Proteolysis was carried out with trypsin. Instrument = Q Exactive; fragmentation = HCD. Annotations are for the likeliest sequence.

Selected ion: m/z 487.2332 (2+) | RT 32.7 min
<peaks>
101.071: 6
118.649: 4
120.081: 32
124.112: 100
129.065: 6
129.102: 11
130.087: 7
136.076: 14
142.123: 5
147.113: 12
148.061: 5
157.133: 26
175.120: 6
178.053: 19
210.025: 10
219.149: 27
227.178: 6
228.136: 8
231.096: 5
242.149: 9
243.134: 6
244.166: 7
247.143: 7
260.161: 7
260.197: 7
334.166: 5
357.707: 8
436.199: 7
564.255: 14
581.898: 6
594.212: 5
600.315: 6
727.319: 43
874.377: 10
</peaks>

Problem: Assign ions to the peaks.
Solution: y1+ at 175.120, y3+ at 436.199, y4+ at 564.255, y5+ at 727.319, y6+ at 874.377, b2+ at 247.143, a2+ at 219.149, imm. Q at 101.071, imm. F at 120.081, imm. Y at 136.076

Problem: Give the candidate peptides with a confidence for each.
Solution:
* VFYQTC[+57.0215]R (prob. 0.99)

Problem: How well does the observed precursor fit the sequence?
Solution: Calculation gives m/z 487.2316, hence an error of +3.2 ppm.

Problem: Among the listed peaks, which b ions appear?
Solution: b2.

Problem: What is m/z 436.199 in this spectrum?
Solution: m/z 436.199 = y3+; the last 3 residues (TCR), charge 1+.

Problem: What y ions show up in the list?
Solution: y1, y3, y4, y5 and y6.